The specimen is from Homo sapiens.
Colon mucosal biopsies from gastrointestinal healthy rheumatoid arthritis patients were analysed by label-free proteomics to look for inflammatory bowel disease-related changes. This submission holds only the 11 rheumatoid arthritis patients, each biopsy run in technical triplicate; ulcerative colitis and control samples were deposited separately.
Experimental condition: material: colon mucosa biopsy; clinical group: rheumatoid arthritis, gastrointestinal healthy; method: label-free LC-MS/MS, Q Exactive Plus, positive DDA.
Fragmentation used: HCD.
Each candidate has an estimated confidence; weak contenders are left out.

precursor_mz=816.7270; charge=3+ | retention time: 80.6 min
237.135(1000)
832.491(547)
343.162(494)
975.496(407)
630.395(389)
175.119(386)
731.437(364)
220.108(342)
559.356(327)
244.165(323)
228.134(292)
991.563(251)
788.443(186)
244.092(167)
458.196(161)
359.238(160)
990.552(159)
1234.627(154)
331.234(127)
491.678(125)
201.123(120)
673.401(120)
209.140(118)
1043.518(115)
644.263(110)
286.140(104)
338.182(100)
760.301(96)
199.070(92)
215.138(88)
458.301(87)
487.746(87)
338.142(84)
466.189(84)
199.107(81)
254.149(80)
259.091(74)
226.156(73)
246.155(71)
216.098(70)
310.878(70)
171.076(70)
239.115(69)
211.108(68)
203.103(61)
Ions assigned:
y1+	175.119
y2+	246.155
y3+	359.238
y4+	458.301
y5+	559.356
y6+	630.395
y7+	731.437
y8+	832.491
y10+	990.552
b2+	228.134
b3+	343.162
b2-NH3+	211.108
internal AGD	244.092
internal DVA	286.140
y10+ isotope	991.563
Peptide call: VQDVANNTNEEAGDGTTTATVLAR as its M+1 isotope
Certainty: 85%
Modifications: none; Chemical formula: C98H163N31O42; Bond coverage: 11 of 23; Organism: Homo sapiens; Measured neutral mass: 2447.159 Da (M+1 peak); Order not fixed by the main ion series: V1-Q2, V4-D14, G15-T16